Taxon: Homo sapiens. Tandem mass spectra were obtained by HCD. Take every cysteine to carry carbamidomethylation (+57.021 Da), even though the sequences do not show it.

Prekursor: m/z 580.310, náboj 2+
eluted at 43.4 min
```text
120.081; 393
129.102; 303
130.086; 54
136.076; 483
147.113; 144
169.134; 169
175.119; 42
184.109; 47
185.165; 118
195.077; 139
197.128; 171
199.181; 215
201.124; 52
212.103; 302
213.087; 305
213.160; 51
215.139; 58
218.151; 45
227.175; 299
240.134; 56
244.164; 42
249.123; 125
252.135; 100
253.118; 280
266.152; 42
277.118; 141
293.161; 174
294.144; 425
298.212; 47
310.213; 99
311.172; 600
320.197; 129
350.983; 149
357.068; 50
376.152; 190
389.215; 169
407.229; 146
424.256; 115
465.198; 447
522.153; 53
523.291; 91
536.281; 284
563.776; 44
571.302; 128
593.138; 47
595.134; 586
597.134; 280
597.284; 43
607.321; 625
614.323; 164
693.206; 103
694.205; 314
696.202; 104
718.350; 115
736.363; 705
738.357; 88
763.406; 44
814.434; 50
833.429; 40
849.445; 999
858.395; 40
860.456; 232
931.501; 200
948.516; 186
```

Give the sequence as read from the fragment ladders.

Taking the precursor at m/z 580.310 with its charge of 2+, we get a neutral mass of 1158.605 Da.

Beginning at water plus a proton (19.018), read the y ions from the C-terminus:
y1 147.113: +128.095 = K
y2 218.151: +71.038 = A
y4 389.215: +171.064 = a gap (could be G + N, in either order)
y5 536.281: +147.066 = F
y6 607.321: +71.040 = A
y7 736.363: +129.042 = E
y8 849.445: +113.082 = L/I
y9 948.516: +99.071 = V
Whole peptide (MH+) minus the last y ion: 211.10 = a gap (could be N + P, in either order)

The b ions, taken from the N-terminus, build up from a proton (1.007):
b2 212.103: +211.096 = a gap (could be N + P, in either order)
b3 311.172: +99.069 = V
b4 424.256: +113.084 = L/I

Combined: [211.096 Da]VLEAF[171.064 Da]AK. These steps give only the mass of each gap. Read L as L or I.

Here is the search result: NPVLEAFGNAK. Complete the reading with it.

NP weighs 211.096, for the gap of 211.096.
GN weighs 171.064, for the gap of 171.064.
The whole peptide comes to 1158.603 Da, against 1158.605 measured.

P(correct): 99%
Explained peaks:
immonium F: 120.08
y1-H2O+: 129.10
y1-NH3+: 130.09
y1+: 147.11
internal-PV-CO: 169.13
a2+: 184.11
internal-VL-CO: 185.17
b2-NH3+: 195.08
internal-PV: 197.13
y2-NH3+: 201.12
b2+: 212.10
internal-VL: 213.16
y2+: 218.15
b3-H2O+: 293.16
b3-NH3+: 294.14
internal-PVL: 310.21
b3+: 311.17
y4+: 389.22
b4-NH3+: 407.23
b4+: 424.26
y10++: 523.29
y5+: 536.28
precursor-H2O++: 571.30
y6+: 607.32
y7-H2O+: 718.35
y7+: 736.36
y8+: 849.45
y9+: 948.52